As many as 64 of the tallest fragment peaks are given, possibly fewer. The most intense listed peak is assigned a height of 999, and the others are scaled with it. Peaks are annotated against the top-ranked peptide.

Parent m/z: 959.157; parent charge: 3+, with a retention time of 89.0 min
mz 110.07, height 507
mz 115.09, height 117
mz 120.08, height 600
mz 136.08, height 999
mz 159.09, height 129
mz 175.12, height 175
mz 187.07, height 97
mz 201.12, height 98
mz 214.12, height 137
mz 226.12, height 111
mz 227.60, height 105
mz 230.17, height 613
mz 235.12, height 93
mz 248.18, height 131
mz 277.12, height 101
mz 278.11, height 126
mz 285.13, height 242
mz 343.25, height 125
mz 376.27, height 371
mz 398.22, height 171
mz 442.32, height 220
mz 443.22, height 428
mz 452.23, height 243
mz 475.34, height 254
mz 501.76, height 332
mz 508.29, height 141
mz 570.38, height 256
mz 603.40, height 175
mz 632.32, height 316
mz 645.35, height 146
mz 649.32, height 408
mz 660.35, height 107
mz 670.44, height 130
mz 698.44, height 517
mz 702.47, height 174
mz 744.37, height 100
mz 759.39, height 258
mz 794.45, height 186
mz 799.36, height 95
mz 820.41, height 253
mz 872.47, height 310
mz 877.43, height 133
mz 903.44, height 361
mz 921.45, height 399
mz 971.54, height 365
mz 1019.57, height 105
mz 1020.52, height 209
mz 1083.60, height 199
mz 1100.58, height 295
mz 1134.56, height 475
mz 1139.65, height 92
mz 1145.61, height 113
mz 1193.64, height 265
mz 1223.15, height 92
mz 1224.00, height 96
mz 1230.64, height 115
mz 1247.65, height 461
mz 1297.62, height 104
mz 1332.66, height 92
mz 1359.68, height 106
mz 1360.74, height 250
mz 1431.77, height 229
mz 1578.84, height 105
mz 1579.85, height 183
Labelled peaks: y1 +R at 175.12, y4 +SFV at 508.29, y5 +H at 645.35, y6 +N at 759.39, y7 +I at 872.47, y8 +V at 971.54, y9 +E at 1100.58, y10 +F at 1247.65, y11 +L at 1360.74, y12 +A at 1431.77, y13 +F at 1578.84, b4 at 632.32, b6 +ST at 820.41, b7 +T at 921.45, b8 +V at 1020.52, b9 +N at 1134.56, b10 +Y at 1297.62, y10-NH3 at 1230.64, b7-H2O at 903.44, TV internal at 201.12, VN internal at 214.12, FE internal at 277.12, NY internal at 278.11, INHS internal at 452.23, imm. H at 110.07, imm. F at 120.08, imm. Y at 136.08, intact tag at 230.17, y13 13C at 1579.85
First choice: [+229.1629]-VGMDSTTVNYFALFEVINHSFVR
Estimated confidence: high
Mods: a TMT 6/10/11-plex tag on the N-terminus
Monoisotopic mass: 2874.4577 Da
Explained intensity: 57%
Cleavages seen: 16 of 22
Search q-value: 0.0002
Neutral mass: 2874.449 Da
Order taken from the database: V1-D4, S5-T6, S20-V22

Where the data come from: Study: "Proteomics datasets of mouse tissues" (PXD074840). Sample organism: Mus musculus. The sample: strain: C57BL/6N; sex: male and female mixed in TMT set. Protease: trypsin. Instrument: Orbitrap Exploris 240; fragmentation: HCD.